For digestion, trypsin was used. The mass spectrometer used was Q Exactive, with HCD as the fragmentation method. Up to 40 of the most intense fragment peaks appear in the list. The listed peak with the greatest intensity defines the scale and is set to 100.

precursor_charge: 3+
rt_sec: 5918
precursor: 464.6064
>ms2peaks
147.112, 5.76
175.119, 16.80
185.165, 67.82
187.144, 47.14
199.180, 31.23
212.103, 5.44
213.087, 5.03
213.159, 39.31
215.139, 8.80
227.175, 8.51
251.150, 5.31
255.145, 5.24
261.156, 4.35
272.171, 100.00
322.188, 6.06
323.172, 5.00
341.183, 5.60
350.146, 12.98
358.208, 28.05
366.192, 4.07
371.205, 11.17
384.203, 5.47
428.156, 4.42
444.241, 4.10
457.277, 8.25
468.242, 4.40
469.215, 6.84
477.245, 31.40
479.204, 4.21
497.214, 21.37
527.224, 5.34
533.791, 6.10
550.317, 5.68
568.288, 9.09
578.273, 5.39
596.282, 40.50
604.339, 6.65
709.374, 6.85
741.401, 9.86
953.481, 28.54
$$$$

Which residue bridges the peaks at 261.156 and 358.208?
Gap of 97.052 observed, consistent with residue mass 97.053 for proline (P).

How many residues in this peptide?
Residues: 12.

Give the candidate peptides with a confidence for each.
IVLIPDHFVPNK
Conf.: 0.99
Other candidates: n/a

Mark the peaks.
y1 = 147.11, a2 = 185.17, internal-LI-CO = 199.18, internal-PN = 212.10, internal-PD = 213.09, b2 = 213.16, internal-LI = 227.18, y2 = 261.16, y3-NH3 = 341.18, internal-PDH = 350.15, y3 = 358.21, y6 2+ = 371.21, internal-HFV = 384.20, y4 = 457.28, y8-H2O 2+ = 468.24, y8 2+ = 477.25, internal-PDHF = 497.21, y9 2+ = 533.79, internal-PDHFV = 596.28, y5 = 604.34, y6 = 741.40, y8 = 953.48

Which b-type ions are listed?
b2.